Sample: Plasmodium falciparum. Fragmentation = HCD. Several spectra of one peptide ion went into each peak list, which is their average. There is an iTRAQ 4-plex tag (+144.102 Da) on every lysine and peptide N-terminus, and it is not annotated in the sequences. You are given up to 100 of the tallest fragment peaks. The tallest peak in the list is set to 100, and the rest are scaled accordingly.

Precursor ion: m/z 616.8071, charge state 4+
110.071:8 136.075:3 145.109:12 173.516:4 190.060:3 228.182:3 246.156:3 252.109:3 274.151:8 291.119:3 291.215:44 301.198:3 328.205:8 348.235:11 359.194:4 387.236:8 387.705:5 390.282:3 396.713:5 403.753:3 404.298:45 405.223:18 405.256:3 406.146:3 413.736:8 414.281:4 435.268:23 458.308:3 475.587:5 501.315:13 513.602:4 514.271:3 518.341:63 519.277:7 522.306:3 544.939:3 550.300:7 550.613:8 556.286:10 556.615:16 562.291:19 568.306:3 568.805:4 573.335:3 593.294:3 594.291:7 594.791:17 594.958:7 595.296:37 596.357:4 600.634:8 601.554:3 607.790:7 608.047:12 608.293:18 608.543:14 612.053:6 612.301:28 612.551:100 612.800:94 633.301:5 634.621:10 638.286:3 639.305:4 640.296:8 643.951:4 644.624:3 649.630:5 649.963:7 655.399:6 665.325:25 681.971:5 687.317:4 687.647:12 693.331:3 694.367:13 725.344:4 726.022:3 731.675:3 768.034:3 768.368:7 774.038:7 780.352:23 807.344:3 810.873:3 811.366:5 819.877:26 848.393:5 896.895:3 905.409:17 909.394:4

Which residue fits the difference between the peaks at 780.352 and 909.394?
Difference 129.042, in line with glutamate (E) (residue mass 129.043).

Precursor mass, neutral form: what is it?
2463.199 Da, obtained as 4 × (m/z − 1.00728).

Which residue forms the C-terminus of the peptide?
Lysine, K.

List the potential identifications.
{"EIYDDENNKNDGNHNIK": 0.99}

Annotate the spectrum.
110.07 is imm. H | 136.08 is imm. Y | 145.11 is intact tag | 246.16 is a1 | 252.11 is int. NH | 274.15 is b1 | 291.22 is y1 | 328.21 is y4++ | 387.24 is b2 | 404.30 is y2 | 405.22 is y6-NH3++ | 413.74 is y6++ | 501.32 is y3-NH3 | 518.34 is y3 | 519.28 is y11+++ | 522.31 is a3 | 550.30 is b3 | 562.29 is y12+++ | 600.63 is y13+++ | 612.30 is prec-H2O++++ | 612.55 is prec-NH3++++ | 612.80 is prec-NH3++++ M+1 | 649.63 is b14+++ | 649.96 is b14+++ M+1 | 655.40 is y4 | 665.33 is b4 | 687.65 is b15+++ | 693.33 is y15+++ | 725.34 is b16+++ | 780.35 is b5 | 810.87 is b11-H2O++ | 811.37 is b11-NH3++ | 819.88 is b11++ | 848.39 is b12++ | 896.90 is b13-NH3++ | 905.41 is b13++ | 909.39 is b6

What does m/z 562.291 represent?
Identity of m/z 562.291: y12+++ - the last 12 residues (ENNKNDGNHNIK), charge 3+.

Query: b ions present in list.
b1, b2, b3, b4, b5, b6, b11, b12, b13, b14, b15 and b16.